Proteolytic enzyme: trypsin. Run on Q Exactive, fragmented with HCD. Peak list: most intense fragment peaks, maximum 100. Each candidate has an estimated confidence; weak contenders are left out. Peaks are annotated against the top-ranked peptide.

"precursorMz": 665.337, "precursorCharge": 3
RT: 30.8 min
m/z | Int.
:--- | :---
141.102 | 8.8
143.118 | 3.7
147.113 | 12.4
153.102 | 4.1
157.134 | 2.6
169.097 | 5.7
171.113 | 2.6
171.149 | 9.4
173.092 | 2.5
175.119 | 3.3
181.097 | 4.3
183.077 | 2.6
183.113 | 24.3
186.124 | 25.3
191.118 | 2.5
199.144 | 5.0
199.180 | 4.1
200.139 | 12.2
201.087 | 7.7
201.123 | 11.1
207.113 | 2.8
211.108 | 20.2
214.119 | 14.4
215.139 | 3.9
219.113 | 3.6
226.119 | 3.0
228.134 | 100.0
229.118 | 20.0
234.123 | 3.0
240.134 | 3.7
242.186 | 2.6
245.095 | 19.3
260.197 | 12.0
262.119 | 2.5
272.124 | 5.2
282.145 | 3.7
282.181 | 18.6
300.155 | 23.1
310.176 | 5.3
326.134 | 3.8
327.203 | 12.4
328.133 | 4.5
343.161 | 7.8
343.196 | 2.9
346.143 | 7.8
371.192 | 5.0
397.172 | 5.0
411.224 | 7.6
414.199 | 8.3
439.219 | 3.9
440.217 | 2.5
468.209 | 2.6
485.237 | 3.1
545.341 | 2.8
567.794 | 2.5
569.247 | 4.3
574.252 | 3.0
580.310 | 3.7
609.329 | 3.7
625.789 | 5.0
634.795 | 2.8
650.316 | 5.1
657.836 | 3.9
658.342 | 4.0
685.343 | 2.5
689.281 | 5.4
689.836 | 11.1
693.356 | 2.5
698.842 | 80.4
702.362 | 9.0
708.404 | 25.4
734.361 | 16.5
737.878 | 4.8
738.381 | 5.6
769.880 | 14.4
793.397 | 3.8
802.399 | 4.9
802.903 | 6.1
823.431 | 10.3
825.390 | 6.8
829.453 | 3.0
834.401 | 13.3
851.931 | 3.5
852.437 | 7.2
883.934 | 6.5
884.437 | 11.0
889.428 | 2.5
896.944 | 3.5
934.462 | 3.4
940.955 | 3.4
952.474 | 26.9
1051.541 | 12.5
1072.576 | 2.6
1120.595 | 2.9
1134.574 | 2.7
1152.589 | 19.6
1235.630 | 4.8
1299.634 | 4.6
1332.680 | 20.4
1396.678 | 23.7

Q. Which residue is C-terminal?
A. Lysine, i.e. K.

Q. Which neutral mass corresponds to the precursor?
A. The calculation (m/z − 1.00728) × 3 returns 1992.989 Da.

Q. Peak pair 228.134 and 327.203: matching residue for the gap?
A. Observed difference: 99.069. Matching residue: valine (V). Residue mass: 99.068.

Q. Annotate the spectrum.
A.
141.102 → int AP-CO
147.113 → y1
169.097 → int AP
173.092 → int EA-CO
183.077 → int EA-H2O
183.113 → int TV-H2O
186.124 → int NV-CO
200.139 → a2
201.087 → int EA
201.123 → int TV
211.108 → b2-NH3
214.119 → int NV
228.134 → b2
229.118 → int VE
240.134 → int AAP
242.186 → y2-H2O
245.095 → int PM(ox)
260.197 → y2
272.124 → int EAA
282.145 → int VEA-H2O
300.155 → int VEA
310.176 → b3-NH3
327.203 → b3
328.133 → int PM(ox)T-H2O
343.161 → int NVE
346.143 → int PM(ox)T
371.192 → int VEAA
414.199 → int NVEA
439.219 → b4-NH3
545.341 → y4
567.794 → y9-H2O^2+
574.252 → int PM(ox)TVE
580.310 → b6-H2O
650.316 → y10^2+
689.281 → int PM(ox)TVED
689.836 → y11-H2O^2+
698.842 → y11^2+
702.362 → y12-CH4SO^2+
708.404 → y5
734.361 → y12^2+
737.878 → y13-CH4SO^2+
738.381 → y13-CH4SO^2+ 13C
769.880 → y13^2+
802.399 → y14-CH4SO^2+
802.903 → y14-CH4SO^2+ 13C
823.431 → y6
834.401 → y14^2+
851.931 → y15-CH4SO^2+
883.934 → y15^2+
884.437 → y15^2+ 13C
934.462 → y7-H2O
940.955 → y16^2+
952.474 → y7
1051.541 → y8
1134.574 → y9-H2O
1152.589 → y9
1235.630 → y10-CH4SO
1299.634 → y10
1332.680 → y11-CH4SO
1396.678 → y11

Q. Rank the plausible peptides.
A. INVEAAPM(ox)TVEDYRELK (confidence 0.99)